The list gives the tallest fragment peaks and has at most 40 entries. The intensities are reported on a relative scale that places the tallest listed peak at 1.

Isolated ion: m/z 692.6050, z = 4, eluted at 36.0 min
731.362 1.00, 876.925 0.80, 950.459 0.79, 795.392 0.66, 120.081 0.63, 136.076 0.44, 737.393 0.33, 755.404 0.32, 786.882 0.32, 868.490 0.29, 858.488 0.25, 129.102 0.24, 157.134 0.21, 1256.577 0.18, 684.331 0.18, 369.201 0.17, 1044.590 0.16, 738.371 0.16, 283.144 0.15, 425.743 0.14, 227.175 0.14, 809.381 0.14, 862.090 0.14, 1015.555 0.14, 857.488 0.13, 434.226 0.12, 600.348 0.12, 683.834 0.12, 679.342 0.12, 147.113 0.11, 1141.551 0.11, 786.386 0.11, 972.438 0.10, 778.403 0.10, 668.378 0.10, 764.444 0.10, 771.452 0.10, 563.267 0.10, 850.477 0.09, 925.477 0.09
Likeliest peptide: NTKGPVASIFYQGLDRAGESIESAEK
ID confidence: strong, 90%
Calculated monoisotopic mass: 2766.3824 Da
Precursor mass error: +3.1 ppm
Matched intensity: 71%
Bonds covered: 9 of 25
Protein: MotA/TolQ/ExbB proton channel (Celly_1826, F0RC15)
Protein positions: 108-133
Protein's organism: Cellulophaga lytica
Fragment ions:
731.362 1.00 <y_14^2>, 876.925 0.80 <y_16^2>, 950.459 0.79 <y_17^2>, 795.392 0.66 <y_15^2>, 120.081 0.63 <immonium F>, 136.076 0.44 <immonium Y>, 737.393 0.33 <b_8-18>, 755.404 0.32 <b_8>, 786.882 0.32 <y_15-17^2>, 868.490 0.29 <b_9>, 858.488 0.25 <none>, 129.102 0.24 <y_1-18>, 157.134 0.21 <none>, 1256.577 0.18 <none>, 684.331 0.18 <none>, 369.201 0.17 <b_8-18^2>, 1044.590 0.16 <none>, 738.371 0.16 <none>, 283.144 0.15 <none>, 425.743 0.14 <b_9-18^2>, 227.175 0.14 <none>, 809.381 0.14 <none>, 862.090 0.14 <none>, 1015.555 0.14 <b_10>, 857.488 0.13 <none>, 434.226 0.12 <y_4>, 600.348 0.12 <none>, 683.834 0.12 <none>, 679.342 0.12 <none>, 147.113 0.11 <y_1>, 1141.551 0.11 <none>, 786.386 0.11 <y_15-18^2>, 972.438 0.10 <none>, 778.403 0.10 <none>, 668.378 0.10 <b_7>, 764.444 0.10 <none>, 771.452 0.10 <none>, 563.267 0.10 <y_5>, 850.477 0.09 <b_9-18>, 925.477 0.09 <none>

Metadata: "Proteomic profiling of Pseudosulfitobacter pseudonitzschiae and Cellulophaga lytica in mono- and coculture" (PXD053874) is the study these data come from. The study covers Cellulophaga lytica and Pseudosulfitobacter pseudonitzschiae. Proteolysis: trypsin. For these measurements the instrument was Orbitrap Exploris 480 and fragmentation was done by HCD.